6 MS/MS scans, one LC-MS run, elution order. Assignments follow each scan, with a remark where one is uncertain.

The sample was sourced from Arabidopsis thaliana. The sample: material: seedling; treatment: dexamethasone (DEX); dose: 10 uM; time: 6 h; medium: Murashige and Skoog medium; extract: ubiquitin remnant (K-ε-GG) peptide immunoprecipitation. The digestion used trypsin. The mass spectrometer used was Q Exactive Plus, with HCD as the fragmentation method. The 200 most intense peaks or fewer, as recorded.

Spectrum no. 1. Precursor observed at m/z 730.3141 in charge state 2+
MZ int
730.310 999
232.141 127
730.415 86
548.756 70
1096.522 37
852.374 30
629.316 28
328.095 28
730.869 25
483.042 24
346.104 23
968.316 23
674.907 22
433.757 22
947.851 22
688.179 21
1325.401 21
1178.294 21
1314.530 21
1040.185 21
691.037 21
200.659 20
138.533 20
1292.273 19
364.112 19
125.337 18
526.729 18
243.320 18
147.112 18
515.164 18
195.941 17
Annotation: 147.112 [y1+]; 346.104 [b3-H2O+]; 364.112 [b3+]; 548.756 [y9++]; 730.310 [parent++]; 852.374 [y7+]; 1096.522 [y9+]
First choice: ESM(ox)PFGM(ox)DSGK(gg)K 0.85
Explained intensity: 64%

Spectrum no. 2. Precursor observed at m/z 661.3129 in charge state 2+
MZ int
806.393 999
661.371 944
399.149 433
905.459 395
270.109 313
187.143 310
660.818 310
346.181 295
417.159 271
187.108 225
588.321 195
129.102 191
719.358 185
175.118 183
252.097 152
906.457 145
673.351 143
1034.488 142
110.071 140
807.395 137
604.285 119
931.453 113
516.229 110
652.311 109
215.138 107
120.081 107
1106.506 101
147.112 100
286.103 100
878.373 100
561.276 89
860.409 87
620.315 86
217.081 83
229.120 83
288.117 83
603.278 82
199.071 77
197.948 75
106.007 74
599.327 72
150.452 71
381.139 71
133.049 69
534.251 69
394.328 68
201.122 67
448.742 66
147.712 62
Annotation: 175.118 [y1+]; 187.108 [VS internal]; 199.071 [SE-H2O internal]; 217.081 [SE internal]; 270.109 [b3-H2O+]; 288.117 [b3+]; 346.181 [y3+]; 399.149 [b4-H2O+]; 417.159 [b4+]; 516.229 [b5+]; 561.276 [y9++]; 588.321 [y4+]; 652.311 [parent-H2O++]; 719.358 [y5+]; 806.393 [y6+]; 807.395 [y6+ iso1]; 905.459 [y7+]; 906.457 [y7+ iso1]; 1034.488 [y8+]
First choice: (ac)-ASSEVSMK(gg)GNR 0.99
Explained intensity: 52%

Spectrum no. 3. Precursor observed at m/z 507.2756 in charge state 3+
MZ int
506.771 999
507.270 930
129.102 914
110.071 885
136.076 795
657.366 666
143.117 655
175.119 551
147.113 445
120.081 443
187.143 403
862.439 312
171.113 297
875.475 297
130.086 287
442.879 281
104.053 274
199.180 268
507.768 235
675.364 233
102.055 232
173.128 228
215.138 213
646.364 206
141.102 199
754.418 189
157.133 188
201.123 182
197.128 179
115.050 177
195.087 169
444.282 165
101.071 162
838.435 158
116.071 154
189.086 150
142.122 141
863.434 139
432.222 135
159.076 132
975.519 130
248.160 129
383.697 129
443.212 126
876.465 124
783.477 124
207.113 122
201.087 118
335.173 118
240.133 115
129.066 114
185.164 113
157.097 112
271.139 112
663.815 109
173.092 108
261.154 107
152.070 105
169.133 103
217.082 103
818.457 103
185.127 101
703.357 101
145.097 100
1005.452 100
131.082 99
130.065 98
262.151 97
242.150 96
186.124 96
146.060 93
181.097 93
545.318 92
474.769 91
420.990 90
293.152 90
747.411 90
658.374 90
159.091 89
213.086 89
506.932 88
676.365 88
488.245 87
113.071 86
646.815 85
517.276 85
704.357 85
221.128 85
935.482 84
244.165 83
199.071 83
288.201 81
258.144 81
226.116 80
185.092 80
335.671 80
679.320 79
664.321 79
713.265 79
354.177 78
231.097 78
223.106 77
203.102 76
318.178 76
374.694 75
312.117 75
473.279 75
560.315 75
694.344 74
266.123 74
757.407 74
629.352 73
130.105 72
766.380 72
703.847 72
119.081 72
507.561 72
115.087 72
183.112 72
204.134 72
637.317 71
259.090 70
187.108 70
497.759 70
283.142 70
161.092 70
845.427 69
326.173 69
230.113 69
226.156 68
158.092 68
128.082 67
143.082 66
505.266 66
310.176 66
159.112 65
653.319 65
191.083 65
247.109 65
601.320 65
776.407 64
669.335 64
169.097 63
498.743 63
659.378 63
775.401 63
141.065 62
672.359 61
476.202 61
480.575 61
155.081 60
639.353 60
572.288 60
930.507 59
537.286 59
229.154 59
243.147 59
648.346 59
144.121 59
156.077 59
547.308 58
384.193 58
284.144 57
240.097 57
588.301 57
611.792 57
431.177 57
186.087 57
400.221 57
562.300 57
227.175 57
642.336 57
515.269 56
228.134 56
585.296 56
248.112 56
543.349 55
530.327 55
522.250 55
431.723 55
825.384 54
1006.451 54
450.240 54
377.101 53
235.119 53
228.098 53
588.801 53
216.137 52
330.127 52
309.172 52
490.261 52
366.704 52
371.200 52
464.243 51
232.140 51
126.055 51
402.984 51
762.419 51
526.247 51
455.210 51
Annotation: 101.071 [imm(Q)]; 104.053 [imm(M)]; 158.092 [y1-NH3+]; 175.119 [y1+]; 326.173 [b5-H2O++]; 335.173 [b5++]; 335.671 [b5++ iso1]; 374.694 [b6-H2O++]; 383.697 [b6++]; 432.222 [b7++]; 473.279 [y4+]; 474.769 [y9++]; 507.270 [parent+++]; 515.269 [b9-H2O++]; 560.315 [y5+]; 572.288 [b4+]; 588.301 [b10++]; 588.801 [b10++ iso1]; 639.353 [y6-H2O+]; 646.364 [y11++]; 657.366 [y6+]; 658.374 [y6+ iso1]; 659.378 [y6+ iso2]; 669.335 [b5+]; 754.418 [y7+]; 766.380 [b6+]; 845.427 [b7-H2O+]; 930.507 [y9-H2O+]
First choice: MPTK(gg)PPPPSQAVR 0.90
Explained intensity: 18%

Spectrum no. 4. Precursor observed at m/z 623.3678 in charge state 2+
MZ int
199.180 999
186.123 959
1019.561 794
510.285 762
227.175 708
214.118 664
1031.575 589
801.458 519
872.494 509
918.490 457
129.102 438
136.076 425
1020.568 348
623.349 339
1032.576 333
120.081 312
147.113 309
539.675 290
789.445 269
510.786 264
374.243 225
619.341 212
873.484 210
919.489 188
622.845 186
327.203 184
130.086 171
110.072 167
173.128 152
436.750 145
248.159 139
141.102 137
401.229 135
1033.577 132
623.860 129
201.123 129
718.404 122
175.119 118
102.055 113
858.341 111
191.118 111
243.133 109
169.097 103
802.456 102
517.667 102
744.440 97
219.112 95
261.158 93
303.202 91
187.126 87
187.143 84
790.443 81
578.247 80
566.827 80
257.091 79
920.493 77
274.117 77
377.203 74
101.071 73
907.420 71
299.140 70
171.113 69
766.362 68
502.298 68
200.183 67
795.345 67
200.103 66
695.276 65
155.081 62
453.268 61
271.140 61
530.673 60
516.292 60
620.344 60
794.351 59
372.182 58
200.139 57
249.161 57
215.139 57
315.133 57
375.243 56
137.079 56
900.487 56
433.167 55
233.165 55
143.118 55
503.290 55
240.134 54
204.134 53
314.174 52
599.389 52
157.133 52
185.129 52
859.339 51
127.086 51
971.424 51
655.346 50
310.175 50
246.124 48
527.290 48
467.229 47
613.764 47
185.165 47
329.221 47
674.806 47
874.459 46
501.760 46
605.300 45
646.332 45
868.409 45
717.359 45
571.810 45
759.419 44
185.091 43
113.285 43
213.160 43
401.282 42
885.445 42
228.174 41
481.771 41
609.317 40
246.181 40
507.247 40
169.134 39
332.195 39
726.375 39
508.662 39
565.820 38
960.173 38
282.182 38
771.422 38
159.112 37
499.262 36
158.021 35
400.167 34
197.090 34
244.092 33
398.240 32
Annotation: 129.102 [y1-H2O+]; 130.086 [y1-NH3+]; 147.113 [y1+]; 261.158 [y2+]; 374.243 [y3+]; 375.243 [y3+ iso1]; 436.750 [b8++]; 502.298 [y5+]; 744.440 [b6+]; 872.494 [b8+]
First choice: K(gg)SGKTKAGINK 0.65; or KSGKTK(gg)AGINK 0.20

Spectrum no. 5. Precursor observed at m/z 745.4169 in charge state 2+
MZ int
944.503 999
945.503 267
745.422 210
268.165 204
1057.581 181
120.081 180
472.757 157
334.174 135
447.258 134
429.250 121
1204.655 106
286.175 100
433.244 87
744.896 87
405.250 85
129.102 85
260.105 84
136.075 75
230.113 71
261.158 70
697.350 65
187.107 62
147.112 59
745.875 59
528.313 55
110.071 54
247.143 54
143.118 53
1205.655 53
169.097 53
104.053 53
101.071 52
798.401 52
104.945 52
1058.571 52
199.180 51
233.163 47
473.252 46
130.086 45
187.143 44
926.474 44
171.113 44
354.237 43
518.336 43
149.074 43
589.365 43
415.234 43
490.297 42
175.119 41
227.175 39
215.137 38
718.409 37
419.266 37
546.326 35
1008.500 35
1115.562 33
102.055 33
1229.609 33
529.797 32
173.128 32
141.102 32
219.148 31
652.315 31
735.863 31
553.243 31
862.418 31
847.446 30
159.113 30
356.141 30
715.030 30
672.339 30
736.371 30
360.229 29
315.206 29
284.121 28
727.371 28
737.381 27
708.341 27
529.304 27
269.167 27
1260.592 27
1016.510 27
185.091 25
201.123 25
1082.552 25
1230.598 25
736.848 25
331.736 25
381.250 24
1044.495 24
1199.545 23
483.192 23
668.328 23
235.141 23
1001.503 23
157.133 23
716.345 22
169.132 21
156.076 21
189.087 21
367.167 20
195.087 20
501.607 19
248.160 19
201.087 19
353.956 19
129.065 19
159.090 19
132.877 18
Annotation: 102.055 [imm(E)]; 120.081 [imm(F)]; 129.102 [y1-H2O+]; 130.086 [y1-NH3+]; 147.112 [y1+]; 159.113 [a2+]; 169.097 [b2-H2O+]; 187.107 [b2+]; 219.148 [VF-CO internal]; 233.163 [FL-CO internal]; 247.143 [VF internal]; 248.160 [y2+]; 261.158 [FL internal]; 268.165 [b3-H2O+]; 269.167 [b3-H2O+ iso1]; 286.175 [b3+]; 334.174 [SVF internal]; 356.141 [PEE internal]; 360.229 [VFL internal]; 405.250 [a4+]; 415.234 [b4-H2O+]; 433.244 [b4+]; 447.258 [SVFL internal]; 472.757 [y7++]; 490.297 [y3+]; 518.336 [a5+]; 528.313 [b5-H2O+]; 546.326 [b5+]; 589.365 [y4+]; 697.350 [PEEVK(gg) internal]; 718.409 [y5+]; 798.401 [PEEVK(gg)T internal]; 847.446 [y6+]; 944.503 [y7+]; 945.503 [y7+ iso1]; 1057.581 [y8+]; 1204.655 [y9+]; 1205.655 [y9+ iso1]
First choice: VSVFLPEEVK(gg)TK 0.99
Explained intensity: 59%

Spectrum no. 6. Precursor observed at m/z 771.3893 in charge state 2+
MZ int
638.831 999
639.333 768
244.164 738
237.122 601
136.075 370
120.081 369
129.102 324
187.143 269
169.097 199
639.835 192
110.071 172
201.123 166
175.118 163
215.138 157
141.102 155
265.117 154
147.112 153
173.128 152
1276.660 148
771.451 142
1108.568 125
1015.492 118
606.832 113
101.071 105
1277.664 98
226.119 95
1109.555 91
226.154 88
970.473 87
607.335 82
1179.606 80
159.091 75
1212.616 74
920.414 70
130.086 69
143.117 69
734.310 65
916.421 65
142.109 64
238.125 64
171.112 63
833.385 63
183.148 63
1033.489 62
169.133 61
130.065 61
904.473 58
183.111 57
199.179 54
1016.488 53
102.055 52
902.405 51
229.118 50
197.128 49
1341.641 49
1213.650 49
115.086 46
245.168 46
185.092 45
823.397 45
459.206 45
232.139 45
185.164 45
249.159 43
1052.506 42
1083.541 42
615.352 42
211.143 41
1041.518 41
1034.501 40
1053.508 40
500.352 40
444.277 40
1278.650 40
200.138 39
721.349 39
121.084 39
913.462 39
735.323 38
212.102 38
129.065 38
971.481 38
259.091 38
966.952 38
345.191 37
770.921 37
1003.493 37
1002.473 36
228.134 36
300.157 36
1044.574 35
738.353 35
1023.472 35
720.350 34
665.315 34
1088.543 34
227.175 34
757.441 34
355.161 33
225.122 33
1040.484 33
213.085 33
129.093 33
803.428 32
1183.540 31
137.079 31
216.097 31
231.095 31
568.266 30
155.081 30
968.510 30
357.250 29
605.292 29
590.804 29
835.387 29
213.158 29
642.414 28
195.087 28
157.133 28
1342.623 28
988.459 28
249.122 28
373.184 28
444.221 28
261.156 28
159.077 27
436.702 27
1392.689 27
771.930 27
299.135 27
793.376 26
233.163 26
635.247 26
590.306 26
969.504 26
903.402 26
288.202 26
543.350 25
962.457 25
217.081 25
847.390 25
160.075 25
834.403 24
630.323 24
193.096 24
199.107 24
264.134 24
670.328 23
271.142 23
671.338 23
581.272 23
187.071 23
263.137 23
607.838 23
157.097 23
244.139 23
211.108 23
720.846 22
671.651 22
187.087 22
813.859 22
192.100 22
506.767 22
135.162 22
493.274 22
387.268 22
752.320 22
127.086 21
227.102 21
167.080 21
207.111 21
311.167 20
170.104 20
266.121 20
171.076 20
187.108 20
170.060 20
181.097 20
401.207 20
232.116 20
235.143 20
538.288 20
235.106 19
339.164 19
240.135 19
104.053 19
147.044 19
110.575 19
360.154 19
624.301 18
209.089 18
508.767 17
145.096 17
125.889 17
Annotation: 102.055 [imm(E)]; 120.081 [imm(F)]; 121.084 [imm(F) iso1]; 173.128 [a2+]; 175.118 [y1+]; 183.111 [b2-H2O+]; 201.123 [b2+]; 232.139 [y2+]; 459.206 [b4+]; 581.272 [y5+]; 823.397 [y6+]; 970.473 [y7+]; 971.481 [y7+ iso1]; 1083.541 [y8+]; 1212.616 [y9+]; 1341.641 [y10+]
First choice: TVEEIFK(gg)DFSGR 0.70